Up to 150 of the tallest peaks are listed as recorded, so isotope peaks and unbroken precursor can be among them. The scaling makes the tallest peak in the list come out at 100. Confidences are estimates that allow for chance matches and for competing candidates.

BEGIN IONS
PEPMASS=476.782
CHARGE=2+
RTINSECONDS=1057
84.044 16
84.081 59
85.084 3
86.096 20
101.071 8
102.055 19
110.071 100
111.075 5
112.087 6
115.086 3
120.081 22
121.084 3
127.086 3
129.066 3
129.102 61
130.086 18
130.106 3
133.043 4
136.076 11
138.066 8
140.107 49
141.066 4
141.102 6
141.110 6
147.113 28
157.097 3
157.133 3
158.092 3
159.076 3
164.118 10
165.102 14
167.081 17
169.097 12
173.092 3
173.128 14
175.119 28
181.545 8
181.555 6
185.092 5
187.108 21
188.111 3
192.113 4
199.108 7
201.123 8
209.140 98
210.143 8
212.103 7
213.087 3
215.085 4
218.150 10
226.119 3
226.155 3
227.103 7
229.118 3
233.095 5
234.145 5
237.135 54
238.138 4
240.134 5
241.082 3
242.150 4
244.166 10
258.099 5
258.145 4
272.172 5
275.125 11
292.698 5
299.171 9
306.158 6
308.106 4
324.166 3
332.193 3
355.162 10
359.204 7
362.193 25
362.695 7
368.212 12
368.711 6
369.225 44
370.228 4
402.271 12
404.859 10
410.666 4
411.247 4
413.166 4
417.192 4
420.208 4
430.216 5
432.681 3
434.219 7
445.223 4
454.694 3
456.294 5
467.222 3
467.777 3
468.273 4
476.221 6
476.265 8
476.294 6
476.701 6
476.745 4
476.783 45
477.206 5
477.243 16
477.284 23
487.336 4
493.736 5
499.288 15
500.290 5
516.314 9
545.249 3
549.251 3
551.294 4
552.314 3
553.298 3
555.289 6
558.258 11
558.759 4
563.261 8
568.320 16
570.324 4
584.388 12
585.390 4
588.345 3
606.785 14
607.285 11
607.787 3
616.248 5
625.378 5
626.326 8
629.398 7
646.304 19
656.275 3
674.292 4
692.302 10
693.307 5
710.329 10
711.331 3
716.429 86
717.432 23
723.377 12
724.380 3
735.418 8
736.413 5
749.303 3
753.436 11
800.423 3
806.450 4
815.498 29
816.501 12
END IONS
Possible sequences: {"HVSLNK(prop)AK": 0.90}
Molecular formula: C42H73N13O12
Matched intensity: 48%
Protein match: DNA-dependent protein kinase catalytic subunit (PRKDC, P78527)
Location: 1142-1149
Measured neutral mass: 951.549 Da
Order not fixed by the main ion series: none
Peaks accounted for:
147.113: y1
218.150: y2
402.271: y3
516.314: y4
629.398: y5
716.429: y6
815.498: y7
237.135: b2
324.166: b3
551.294: b5
735.418: b6
368.212: b6²⁺
806.450: b7
129.102: y1-H2O
130.086: y1-NH3
201.123: y2-NH3
499.288: y4-NH3
306.158: b3-H2O
359.204: b6-H2O²⁺
209.140: a2
467.777: precursor-H2O²⁺
468.273: precursor-NH3²⁺
476.783: precursor²⁺
84.081: immonium K-NH3
86.096: immonium L/I
110.071: immonium H
85.084: immonium K-NH3 iso1
111.075: immonium H iso1
130.106: y1-H2O iso1
210.143: a2 iso1
238.138: b2 iso1
368.711: b6²⁺ iso1
477.284: precursor²⁺ iso1
500.290: y4-NH3 iso1
717.432: y6 iso1
816.501: y7 iso1

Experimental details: Species in the dataset: Escherichia coli and Homo sapiens. Conditions of this sample: strain: A549; material: cells; treatment: no fixation; dose: 1 mM labeling reagent; time: 30 min labeling; medium: Ham's F-12K with 10% FBS. Enzyme used for proteolysis: trypsin. Precursors were fragmented using HCD; instrument: Orbitrap Eclipse.